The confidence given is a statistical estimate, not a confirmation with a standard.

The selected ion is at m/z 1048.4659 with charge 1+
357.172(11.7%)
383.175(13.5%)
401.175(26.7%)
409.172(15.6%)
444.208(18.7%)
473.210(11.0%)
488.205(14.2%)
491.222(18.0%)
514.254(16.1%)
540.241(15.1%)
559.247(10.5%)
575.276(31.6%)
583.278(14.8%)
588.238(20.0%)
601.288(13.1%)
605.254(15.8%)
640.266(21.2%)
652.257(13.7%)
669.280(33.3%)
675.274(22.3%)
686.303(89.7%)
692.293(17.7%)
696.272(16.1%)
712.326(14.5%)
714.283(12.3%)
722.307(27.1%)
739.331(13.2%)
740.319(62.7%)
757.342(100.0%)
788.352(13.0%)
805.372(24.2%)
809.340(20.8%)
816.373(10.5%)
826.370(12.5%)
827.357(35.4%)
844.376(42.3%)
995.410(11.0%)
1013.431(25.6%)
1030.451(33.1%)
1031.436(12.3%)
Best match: DQISNQASW
Probability correct: 99%
Elemental formula: C44H65N13O17 | Calculated monoisotopic mass: 1047.4621 Da | Precursor mass error: -3.4 ppm | Backbone bonds with an ion: 7 of 8 | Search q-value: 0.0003 | Protein's organism: Homo sapiens | Neutral mass: 1047.459 Da | Order not fixed by the main ion series: D1-Q2
Peak assignments:
357.172(11.7%) b3
383.175(13.5%) none
401.175(26.7%) internal SNQA
409.172(15.6%) none
444.208(18.7%) b4
473.210(11.0%) y4-H2O
488.205(14.2%) none
491.222(18.0%) y4
514.254(16.1%) none
540.241(15.1%) b5-H2O
559.247(10.5%) none
575.276(31.6%) none
583.278(14.8%) none
588.238(20.0%) y5-NH3
601.288(13.1%) none
605.254(15.8%) y5
640.266(21.2%) none
652.257(13.7%) none
669.280(33.3%) b6-NH3
675.274(22.3%) y6-NH3
686.303(89.7%) b6
692.293(17.7%) y6
696.272(16.1%) none
712.326(14.5%) none
714.283(12.3%) none
722.307(27.1%) none
739.331(13.2%) b7-H2O
740.319(62.7%) b7-NH3
757.342(100.0%) b7
788.352(13.0%) y7-NH3
805.372(24.2%) y7
809.340(20.8%) none
816.373(10.5%) a8
826.370(12.5%) b8-H2O
827.357(35.4%) b8-NH3
844.376(42.3%) b8
995.410(11.0%) none
1013.431(25.6%) none
1030.451(33.1%) prec-H2O
1031.436(12.3%) prec-NH3

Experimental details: Taxon: Homo sapiens. Conditions of this sample: material: pleural effusion cells; clinical group: epithelioid malignant pleural mesothelioma; extract: HLA class I peptides (W6/32 immunoprecipitation). No protease was added before measurement. Tandem mass spectra were obtained on Bruker Daltonics timsTOF series.